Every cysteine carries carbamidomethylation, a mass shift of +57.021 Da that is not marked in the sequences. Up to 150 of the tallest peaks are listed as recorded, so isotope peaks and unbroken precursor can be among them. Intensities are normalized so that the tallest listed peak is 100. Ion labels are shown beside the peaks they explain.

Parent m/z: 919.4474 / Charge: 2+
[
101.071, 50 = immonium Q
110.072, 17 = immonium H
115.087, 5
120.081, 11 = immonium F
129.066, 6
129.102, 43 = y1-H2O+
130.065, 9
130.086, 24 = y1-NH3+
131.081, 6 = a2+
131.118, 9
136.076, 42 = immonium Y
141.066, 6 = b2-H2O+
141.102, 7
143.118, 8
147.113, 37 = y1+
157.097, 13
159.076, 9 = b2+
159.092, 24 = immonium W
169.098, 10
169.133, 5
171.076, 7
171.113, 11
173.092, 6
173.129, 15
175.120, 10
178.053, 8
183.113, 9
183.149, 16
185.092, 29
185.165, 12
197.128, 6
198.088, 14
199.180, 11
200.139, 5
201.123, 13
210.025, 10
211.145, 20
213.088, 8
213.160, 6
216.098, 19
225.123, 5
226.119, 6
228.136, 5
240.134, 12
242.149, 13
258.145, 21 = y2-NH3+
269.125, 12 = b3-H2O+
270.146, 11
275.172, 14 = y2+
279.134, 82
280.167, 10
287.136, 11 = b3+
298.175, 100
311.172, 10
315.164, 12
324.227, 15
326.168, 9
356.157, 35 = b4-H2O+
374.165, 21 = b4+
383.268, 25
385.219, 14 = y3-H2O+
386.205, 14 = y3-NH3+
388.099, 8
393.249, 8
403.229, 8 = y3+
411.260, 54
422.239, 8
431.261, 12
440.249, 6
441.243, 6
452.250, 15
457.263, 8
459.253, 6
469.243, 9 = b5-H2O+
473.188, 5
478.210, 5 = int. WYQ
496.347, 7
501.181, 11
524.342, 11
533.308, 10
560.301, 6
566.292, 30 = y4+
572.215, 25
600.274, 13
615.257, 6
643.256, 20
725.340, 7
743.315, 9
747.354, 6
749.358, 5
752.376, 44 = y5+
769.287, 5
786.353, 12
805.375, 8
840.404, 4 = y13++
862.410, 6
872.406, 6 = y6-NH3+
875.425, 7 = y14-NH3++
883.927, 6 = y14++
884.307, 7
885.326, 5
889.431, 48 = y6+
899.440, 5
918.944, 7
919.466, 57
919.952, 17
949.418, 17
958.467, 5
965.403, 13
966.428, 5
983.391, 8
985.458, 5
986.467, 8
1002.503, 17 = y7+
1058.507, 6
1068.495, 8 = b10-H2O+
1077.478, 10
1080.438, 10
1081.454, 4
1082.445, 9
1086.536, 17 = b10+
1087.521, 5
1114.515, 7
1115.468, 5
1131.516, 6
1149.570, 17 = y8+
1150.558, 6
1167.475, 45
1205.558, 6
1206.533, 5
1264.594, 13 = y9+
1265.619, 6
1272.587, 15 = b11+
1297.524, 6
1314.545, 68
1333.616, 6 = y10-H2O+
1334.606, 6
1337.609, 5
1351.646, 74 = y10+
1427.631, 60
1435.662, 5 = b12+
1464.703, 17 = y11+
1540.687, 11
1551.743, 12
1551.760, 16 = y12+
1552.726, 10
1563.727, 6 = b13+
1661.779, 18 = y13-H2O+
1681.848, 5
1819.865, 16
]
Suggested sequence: ASQSISDFLHWYQQK
Reliability: 0.99
PTMs: none
Monoisotopic mass: 1836.8795 Da
Error: +0.4 ppm
Cleavages seen: 14 of 14
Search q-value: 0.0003
Organism: Mus musculus
Observed mass: 1836.880 Da

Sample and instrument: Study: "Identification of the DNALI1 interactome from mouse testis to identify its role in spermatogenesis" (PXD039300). The sample derives from Mus musculus. Conditions of this sample: material: testis; genotype: wild type; treatment: anti-DNALI1 immunoprecipitation; extract: anti-DNALI1 immunoprecipitate; method: Orbitrap Fusion HCD DDA. Digested with trypsin. The software merged each recognised isotope cluster into one peak at charge 1.